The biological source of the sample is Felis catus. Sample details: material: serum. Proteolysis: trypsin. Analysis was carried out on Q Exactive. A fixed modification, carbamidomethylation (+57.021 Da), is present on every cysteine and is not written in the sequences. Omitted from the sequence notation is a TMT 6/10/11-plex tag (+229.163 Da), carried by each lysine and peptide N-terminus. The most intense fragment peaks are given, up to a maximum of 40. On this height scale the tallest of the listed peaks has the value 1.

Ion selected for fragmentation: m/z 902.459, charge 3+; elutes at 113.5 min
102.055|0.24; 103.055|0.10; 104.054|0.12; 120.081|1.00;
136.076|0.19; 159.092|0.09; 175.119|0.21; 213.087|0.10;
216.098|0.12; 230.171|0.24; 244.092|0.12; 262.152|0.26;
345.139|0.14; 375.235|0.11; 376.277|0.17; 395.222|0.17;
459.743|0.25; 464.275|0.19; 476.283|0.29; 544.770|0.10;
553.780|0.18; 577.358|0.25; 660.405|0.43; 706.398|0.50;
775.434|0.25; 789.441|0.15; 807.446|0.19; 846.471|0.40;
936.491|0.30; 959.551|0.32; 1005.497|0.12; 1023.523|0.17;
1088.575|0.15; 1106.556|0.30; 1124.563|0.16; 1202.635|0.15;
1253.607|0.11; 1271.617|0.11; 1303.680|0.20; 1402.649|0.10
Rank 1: SFLETESTFMTNELADALTISR (confidence 0.99)
PTMs: only the fixed ones; Monoisotopic mass: 2704.3469 Da; Cleavages seen: 18 of 21; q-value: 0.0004; Protein match: Inter-alpha-trypsin inhibitor heavy chain 4 (ITIH4, A0ABI7XZM6); Protein positions: 240-261; Neutral mass: 2704.355 Da; Order not shown by the fragments: S1-F2, N12-E13, A17-L18
Matched peaks:
immonium E: 102.055
immonium M: 104.054
immonium F: 120.081
y1: 175.119
int(TN): 216.098
tag ion: 230.171
int(NE): 244.092
y2: 262.152
int(TNE): 345.139
y3: 375.235
b2: 464.275
y4: 476.283
b3: 577.358
y6: 660.405
b4: 706.398
y7: 775.434
b5-H2O: 789.441
b5: 807.446
y8: 846.471
b6: 936.491
y9: 959.551
b7-H2O: 1005.497
b7: 1023.523
b8-H2O: 1106.556
b8: 1124.563
y11: 1202.635
b9-H2O: 1253.607
b9: 1271.617
y12: 1303.680